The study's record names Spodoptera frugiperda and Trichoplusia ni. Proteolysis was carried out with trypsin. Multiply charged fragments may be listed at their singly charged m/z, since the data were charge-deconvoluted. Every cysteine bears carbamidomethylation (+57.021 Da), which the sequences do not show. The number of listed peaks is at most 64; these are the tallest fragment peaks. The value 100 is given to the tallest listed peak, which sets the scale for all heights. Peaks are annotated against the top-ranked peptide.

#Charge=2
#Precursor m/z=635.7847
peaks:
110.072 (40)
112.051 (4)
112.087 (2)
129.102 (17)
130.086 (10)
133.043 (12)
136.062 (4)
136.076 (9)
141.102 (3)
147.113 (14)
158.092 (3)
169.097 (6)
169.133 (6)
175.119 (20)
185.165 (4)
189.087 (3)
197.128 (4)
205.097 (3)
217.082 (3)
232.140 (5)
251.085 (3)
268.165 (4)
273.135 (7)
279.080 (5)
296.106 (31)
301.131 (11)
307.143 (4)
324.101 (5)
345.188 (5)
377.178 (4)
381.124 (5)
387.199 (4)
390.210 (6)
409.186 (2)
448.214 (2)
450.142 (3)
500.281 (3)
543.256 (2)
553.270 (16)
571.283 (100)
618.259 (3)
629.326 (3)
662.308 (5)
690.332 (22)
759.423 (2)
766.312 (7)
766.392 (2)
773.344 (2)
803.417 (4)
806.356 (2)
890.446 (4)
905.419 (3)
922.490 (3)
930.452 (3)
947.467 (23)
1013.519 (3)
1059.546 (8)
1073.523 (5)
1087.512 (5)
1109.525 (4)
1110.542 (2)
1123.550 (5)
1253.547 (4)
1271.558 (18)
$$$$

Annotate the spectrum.
175.12: y1 +R, 390.21: y3 +TN, 553.27: y4 +Y, 690.33: y5 +H, 803.42: y6 +L, 890.45: y7 +S, 947.47: y8 +G, 1110.54: y9 +Y, 324.10: b2 +CY, 381.12: b3 +G, 158.09: y1-NH3, 930.45: y8-NH3, 450.14: b4-H2O, 133.04: a1, 296.11: a2, 110.07: imm. H, 112.09: imm. R-NH3, 136.08: imm. Y

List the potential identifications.
CYGSLHYTNR
Confidence: 99%
Next best: none